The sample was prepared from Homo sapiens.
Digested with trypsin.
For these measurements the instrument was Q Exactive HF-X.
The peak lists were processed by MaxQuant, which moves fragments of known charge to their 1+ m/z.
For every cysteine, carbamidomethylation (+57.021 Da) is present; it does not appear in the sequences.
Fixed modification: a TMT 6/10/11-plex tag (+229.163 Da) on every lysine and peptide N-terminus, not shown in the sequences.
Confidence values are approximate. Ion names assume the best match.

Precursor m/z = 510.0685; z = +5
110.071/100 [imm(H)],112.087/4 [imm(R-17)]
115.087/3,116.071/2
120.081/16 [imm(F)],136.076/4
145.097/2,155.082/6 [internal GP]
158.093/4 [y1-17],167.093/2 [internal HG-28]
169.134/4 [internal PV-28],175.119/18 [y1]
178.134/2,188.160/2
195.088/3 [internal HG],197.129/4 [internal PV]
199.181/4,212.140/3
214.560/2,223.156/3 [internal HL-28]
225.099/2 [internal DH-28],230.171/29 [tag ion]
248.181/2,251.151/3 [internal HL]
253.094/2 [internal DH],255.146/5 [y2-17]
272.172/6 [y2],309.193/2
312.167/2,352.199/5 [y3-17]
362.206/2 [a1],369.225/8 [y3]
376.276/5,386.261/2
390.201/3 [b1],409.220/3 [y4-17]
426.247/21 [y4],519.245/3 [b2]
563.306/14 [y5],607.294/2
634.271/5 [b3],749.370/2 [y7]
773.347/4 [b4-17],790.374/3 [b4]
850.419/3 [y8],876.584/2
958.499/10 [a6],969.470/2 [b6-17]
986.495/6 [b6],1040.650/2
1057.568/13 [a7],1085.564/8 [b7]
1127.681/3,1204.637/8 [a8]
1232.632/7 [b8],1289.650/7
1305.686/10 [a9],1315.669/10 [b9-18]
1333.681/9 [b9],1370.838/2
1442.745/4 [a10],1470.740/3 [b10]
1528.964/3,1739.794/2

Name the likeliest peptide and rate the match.
CEDRPVVFTHLLTADHGPPR
Confidence: very strong, 99%
Other contenders: none in contention

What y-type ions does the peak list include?
y1, y2, y3, y4, y5, y7 and y8.

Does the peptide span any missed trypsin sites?
None were missed.

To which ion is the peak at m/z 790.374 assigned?
For m/z 790.374, the assignment is b4: the first 4 residues (CEDR), charge 1+.